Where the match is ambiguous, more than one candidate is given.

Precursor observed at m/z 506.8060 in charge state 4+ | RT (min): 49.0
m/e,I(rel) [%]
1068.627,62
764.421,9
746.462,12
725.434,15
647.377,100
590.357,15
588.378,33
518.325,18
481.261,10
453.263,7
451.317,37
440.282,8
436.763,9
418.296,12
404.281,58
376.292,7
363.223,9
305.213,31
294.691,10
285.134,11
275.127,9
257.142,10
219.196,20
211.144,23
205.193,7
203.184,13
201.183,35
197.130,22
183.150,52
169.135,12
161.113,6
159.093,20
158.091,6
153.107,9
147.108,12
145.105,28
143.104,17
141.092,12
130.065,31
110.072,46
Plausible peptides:
- [+304.2054]-VWGVPIPVFHHK[+304.2054] (confidence 99%)
PTMs: an iTRAQ 8-plex tag on the N-terminus and an iTRAQ 8-plex tag on K12 | Molecular formula: C85[13C]14H150N24[15N]2O19 | Theoretical neutral mass: 2023.1981 Da | Matched intensity: 70% | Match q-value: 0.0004 | Observed mass: 2023.195 Da
Peak annotations:
451.317 y1
588.378 y2
294.691 y2²⁺
725.434 y3
363.223 y3²⁺
436.763 y4²⁺
1068.627 y6
404.281 b1
590.357 b2
647.377 b3
746.462 b4
376.292 a1
169.135 int VP-CO
183.150 int PI-CO
197.130 int VP
211.144 int PI
257.142 int FH-CO
275.127 int HH
285.134 int FH
110.072 imm(H)
159.093 imm(W)
305.213 whole tag

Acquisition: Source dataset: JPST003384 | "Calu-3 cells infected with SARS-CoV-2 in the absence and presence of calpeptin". Sample organism: Homo sapiens. The proteins had been digested by trypsin. Instrument | TripleTOF 5600.